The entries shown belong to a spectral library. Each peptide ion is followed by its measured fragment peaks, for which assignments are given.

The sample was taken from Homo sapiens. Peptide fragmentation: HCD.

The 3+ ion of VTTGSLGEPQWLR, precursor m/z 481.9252
115.09 7
120.08 4
128.11 9
130.05 5
159.08 4 internal TG
159.09 5 W immonium
170.04 13
173.13 12 a2
175.12 18 y1
183.11 5 b2-H2O
187.07 22 internal GE
198.12 3 internal PQ-CO
201.12 16 b2
209.09 3
226.12 25 internal PQ
228.10 5 internal TGS-H2O
229.12 3
240.13 3
246.11 4 internal TGS
288.20 15 y2
300.16 3 internal LGE
313.19 3
337.15 3
341.18 6 b4-H2O
350.20 27 y5²⁺
359.19 4 b4
389.81 5
398.20 4
407.82 11
410.20 6
424.22 7
425.83 5
428.21 7 b5-H2O
442.23 5
445.80 20
446.23 4 b5
463.81 71
474.28 63 y3
499.25 5
505.28 3
509.17 3
523.29 7
525.28 3
527.24 4
541.30 6 b6-H2O
580.31 9
584.33 3 y4-H2O
585.31 9 y4-NH3
598.32 5 b7-H2O
602.34 28 y4
610.28 6
611.28 3
616.33 3 b7
628.30 3
664.35 3
682.37 3 y5-NH3
699.39 100 y5
709.35 10
727.36 5 b8-H2O
735.34 4
745.37 3 b8
828.44 3 y6
867.45 4 y7-H2O
885.46 13 y7
Posterior probability: 0.99

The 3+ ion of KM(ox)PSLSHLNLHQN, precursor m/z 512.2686
110.07 100 H immonium
111.04 46
120.08 39
129.06 63
129.10 87
133.06 9 y1
136.08 8
147.07 35
177.10 25
184.11 12
195.11 8
210.08 40
212.14 49 b2-CH4SO
227.07 20
232.06 7
243.11 50 y2-H2O
244.09 32 y2-NH3
249.12 8
258.13 7 b2-H2O
261.12 30 y2
262.14 8
266.13 9
276.14 31 b2
311.26 11
365.19 10 internal HLN
385.21 24 internal PSLS
398.18 28 y3
425.57 9
431.24 12
465.96 7
468.25 9
471.99 10
478.28 9 internal HLNL
480.97 8
485.26 9
486.27 9
491.27 11
500.91 10
504.26 9 b9-NH3²⁺
506.59 19 parent-NH3³⁺
538.30 8
555.81 10
556.29 8
561.30 9
564.30 23
573.30 10
606.34 10
621.81 26 y11-NH3²⁺
624.34 8
625.31 26 y5
630.33 78 y11²⁺
635.36 8 internal PSLSHL
637.84 11 b11²⁺
660.34 12 b6
671.85 10 y12-CH4SO²⁺
695.33 12 y12-NH3²⁺
703.85 8 y12²⁺
721.36 11 y6-NH3
738.39 31 y6
749.40 8
862.48 10
875.45 11 y7
962.49 10
999.54 20
Posterior probability: 0.99

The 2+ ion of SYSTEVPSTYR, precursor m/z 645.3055
119.05 2
129.10 13
130.05 3
136.08 35 Y immonium
147.11 3
160.08 2
169.13 3 internal VP-CO
171.08 3 internal ST-H2O
175.12 9 y1
178.09 8
183.15 2
189.09 2 internal ST
197.13 2 internal VP
223.11 68 a2
223.13 3
231.10 3 internal TE
235.12 2
247.11 3
248.18 2
251.10 19 b2
255.02 2
256.09 2
259.15 2
282.11 8
300.12 9 internal STE-H2O
310.18 8
312.16 3
318.13 3 internal STE
320.13 7 b3-H2O
344.12 2
351.17 2
352.99 4
361.15 2
369.18 4
371.00 10
385.19 2
403.16 3
404.53 2
448.22 15
462.21 2
494.30 4
502.27 8
512.26 4
514.19 3
516.25 5
526.26 3
532.21 8
542.25 2
605.31 5 y5-H2O
606.29 5 y5-NH3
623.32 100 y5
703.34 18
722.39 32 y6
733.40 4
750.42 3
774.16 2
821.33 2
851.43 15 y7
952.48 9 y8
962.07 2
982.51 3
1003.49 4
1039.51 24 y9
1122.90 2
Posterior probability: 0.99

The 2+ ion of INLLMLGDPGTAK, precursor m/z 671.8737
120.08 5
129.10 32 y1-H2O
136.08 7
157.10 14
159.11 13
175.12 7
187.11 9
199.18 5 internal LL-CO
200.14 5 a2
211.11 4 b2-NH3
211.14 5
227.18 7 internal LL
228.13 76 b2
249.16 14
256.17 5
277.15 6
302.14 9
313.22 5 a3
341.22 90 b3
358.22 5 internal LLM
401.20 6
409.28 10
426.31 9 a4
437.27 5 b4-NH3
454.30 20 b4
472.26 21 internal NLLM
473.27 85 y5
514.29 5
540.32 5
557.35 5 a5
568.32 11 b5-NH3
585.34 23 b5
588.30 10 y6
618.90 9
619.23 6
619.56 5
645.32 77 y7
662.87 5 parent-H2O²⁺
663.37 6 parent-NH3²⁺
681.40 8 b6-NH3
698.43 11 b6
703.28 8
751.42 7
758.41 64 y8
759.43 9
759.82 13
760.31 8
807.95 8
821.43 4
846.32 5
870.48 5 b8
877.83 7
878.31 33
889.45 100 y9
914.99 8
915.50 16
927.85 35
940.44 4
1002.53 50 y10
1065.51 13
1109.52 5
1115.61 27 y11
1154.53 4
1229.66 5 y12
Posterior probability: 0.99